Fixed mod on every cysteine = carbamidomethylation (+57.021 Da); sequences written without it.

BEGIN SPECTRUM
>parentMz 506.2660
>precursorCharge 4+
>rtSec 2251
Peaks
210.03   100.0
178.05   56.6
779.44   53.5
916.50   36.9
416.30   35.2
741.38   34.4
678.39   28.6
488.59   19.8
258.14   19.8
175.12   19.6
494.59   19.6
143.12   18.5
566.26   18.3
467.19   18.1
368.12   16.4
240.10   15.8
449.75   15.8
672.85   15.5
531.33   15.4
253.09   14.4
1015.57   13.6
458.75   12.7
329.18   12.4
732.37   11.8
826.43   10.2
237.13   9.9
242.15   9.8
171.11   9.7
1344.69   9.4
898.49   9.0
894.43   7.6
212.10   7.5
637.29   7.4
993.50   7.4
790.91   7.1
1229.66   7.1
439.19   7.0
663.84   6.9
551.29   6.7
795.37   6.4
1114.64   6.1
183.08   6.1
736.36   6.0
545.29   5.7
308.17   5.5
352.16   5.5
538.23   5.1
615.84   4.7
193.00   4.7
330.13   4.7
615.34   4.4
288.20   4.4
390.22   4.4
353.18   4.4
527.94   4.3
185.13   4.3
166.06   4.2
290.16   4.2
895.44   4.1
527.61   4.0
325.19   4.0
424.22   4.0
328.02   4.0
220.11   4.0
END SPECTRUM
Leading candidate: (ac)-ASGIAVHDDVVHTFDKIR, 99%
Formula: C89H140N26O28; Monoisotopic mass: 2021.0330 Da; Mass error: +0.9 ppm; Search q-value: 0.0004; Protein match: Cofilin-2 (COF2, B9ELX6); Organism: Salmo salar; Order not shown by the fragments: A1-I4
Fragment ions:
143.12: internal GI-CO
171.11: internal GI
175.12: y1
183.08: b2-H2O
185.13: internal IA
237.13: internal VH
240.10: b3-H2O
242.15: internal GIA
253.09: internal HD
258.14: internal SGI
288.20: y2
308.17: internal AVH
329.18: internal SGIA
330.13: internal DDV
352.16: internal VHD
353.18: b4-H2O
368.12: internal HDD
390.22: y6^2+
416.30: y3
424.22: b5-H2O
449.75: y7-H2O^2+
458.75: y7^2+
467.19: internal VHDD
494.59: y12^3+
527.61: y13^3+
527.94: y13^3+ iso1
531.33: y4
551.29: y14^3+
615.34: y10^2+
615.84: y10^2+ iso1
663.84: y11-H2O^2+
672.85: y11^2+
678.39: y5
732.37: y12-H2O^2+
741.38: y12^2+
779.44: y6
790.91: y13^2+
826.43: y14^2+
898.49: y7-H2O
916.50: y7
1015.57: y8
1114.64: y9
1229.66: y10
1344.69: y11

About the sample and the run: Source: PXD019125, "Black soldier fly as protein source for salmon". The sample was taken from Salmo salar. Recorded for this sample: material: skin mucus; time: 7 weeks of feeding. Enzyme: trypsin. Instrument and fragmentation method: Q Exactive, HCD.